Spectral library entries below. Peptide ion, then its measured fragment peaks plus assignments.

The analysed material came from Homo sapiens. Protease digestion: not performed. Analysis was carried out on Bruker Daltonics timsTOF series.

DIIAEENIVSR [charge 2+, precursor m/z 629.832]
201.116/2 229.113/2[b2] 342.198/6[b3]
361.213/4[y3] 413.235/3[b4] 429.196/1
443.207/2[int IAEE] 474.295/4[y4] 515.771/2[y9++]
516.279/3 542.279/2[b5] 557.254/3
588.342/14[y5] 671.319/2[b6] 699.373/1[y6-H2O]
717.384/25[y6] 785.366/2[b7] 828.407/3[y7-H2O]
846.426/52[y7] 881.437/2 898.445/2[b8]
899.452/7[y8-H2O] 917.463/100[y8] 929.448/1
1012.528/1[y9-H2O] 1030.547/36[y9] 1059.506/1
1833.399/1 1836.290/1
Estimated confidence: 0.99

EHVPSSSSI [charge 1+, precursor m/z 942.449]
250.078/1 267.106/4[b2] 348.163/4
359.149/4[int PSSS] 362.174/3 366.172/18[b3]
428.169/3 442.188/5 446.185/3[int PSSSS]
458.201/1 504.276/2 531.251/5
539.209/1 541.253/4 550.260/2[b5]
559.262/7[y6-H2O] 577.279/100[y6] 601.329/2
619.274/4[b6-H2O] 631.236/1 637.288/3[b6]
658.338/1[y7-H2O] 670.279/2 676.346/24[y7]
706.303/2[b7-H2O] 709.258/1 712.306/2
724.320/2[b7] 726.348/2 761.305/1
770.249/2 775.346/4 793.335/2[b8-H2O]
811.348/2[b8] 813.404/4[y8] 829.404/1
878.424/2 890.411/2 906.430/3
924.435/26[precursor-H2O]
Estimated confidence: 0.99